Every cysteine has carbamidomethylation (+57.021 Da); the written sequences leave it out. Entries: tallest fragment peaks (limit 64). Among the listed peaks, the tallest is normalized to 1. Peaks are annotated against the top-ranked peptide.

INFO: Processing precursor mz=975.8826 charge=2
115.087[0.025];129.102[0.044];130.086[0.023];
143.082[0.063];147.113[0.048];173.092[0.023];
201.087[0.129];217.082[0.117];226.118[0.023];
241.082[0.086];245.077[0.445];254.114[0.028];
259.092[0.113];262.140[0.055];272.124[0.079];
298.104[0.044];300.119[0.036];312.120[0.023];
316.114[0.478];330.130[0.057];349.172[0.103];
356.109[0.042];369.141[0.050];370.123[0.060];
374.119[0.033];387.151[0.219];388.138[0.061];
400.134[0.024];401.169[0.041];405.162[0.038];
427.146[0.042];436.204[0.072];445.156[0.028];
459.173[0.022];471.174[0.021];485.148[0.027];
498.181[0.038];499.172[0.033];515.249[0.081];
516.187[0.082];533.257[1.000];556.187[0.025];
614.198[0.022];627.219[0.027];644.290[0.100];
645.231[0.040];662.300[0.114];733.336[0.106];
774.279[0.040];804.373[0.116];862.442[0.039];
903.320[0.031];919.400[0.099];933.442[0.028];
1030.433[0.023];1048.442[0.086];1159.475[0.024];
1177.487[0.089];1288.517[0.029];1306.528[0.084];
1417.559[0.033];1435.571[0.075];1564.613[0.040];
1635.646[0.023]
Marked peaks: y1+ 147.113 | y2+ 262.140 | y3+ 349.172 | y4+ 436.204 | y5+ 533.257 | y6+ 662.300 | y7+ 733.336 | y8+ 804.373 | y9+ 919.400 | y10+ 1048.442 | y11+ 1177.487 | y12+ 1306.528 | y13+ 1435.571 | y14+ 1564.613 | y15+ 1635.646 | b2+ 245.077 | b3+ 316.114 | b4+ 387.151 | b6+ 645.231 | b7+ 774.279 | b8+ 903.320 | y1-H2O+ 129.102 | y1-NH3+ 130.086 | y5-H2O+ 515.249 | y6-H2O+ 644.290 | y10-H2O+ 1030.433 | y11-H2O+ 1159.475 | y12-H2O+ 1288.517 | y13-H2O+ 1417.559 | b3-H2O+ 298.104 | b4-H2O+ 369.141 | b5-H2O+ 498.181 | a2+ 217.082 | internal AA-CO 115.087 | internal AA 143.082 | internal EA-CO 173.092 | internal EA 201.087 | internal EE-H2O 241.082 | internal EAA-H2O 254.114 | internal EE 259.092 | internal EAA 272.124 | internal AEE-H2O 312.120 | internal AEE 330.130 | internal EED-H2O 356.109 | internal EEE-H2O 370.123 | internal EED 374.119 | internal EEE 388.138 | internal EAAE 401.169 | internal EEDA 445.156 | internal AEEE 459.173
Candidate peptides:
  DEAAEEEEEDAAEPSSDK [0.99]
Chemical formula: C76H115N19O41 | Calculated monoisotopic mass: 1949.7498 Da | Matched intensity: 91% | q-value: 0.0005

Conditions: Organisms in this study: Spodoptera frugiperda and Trichoplusia ni. Proteins were subjected to digestion with trypsin. Note that fragments of known charge are reported as if singly charged.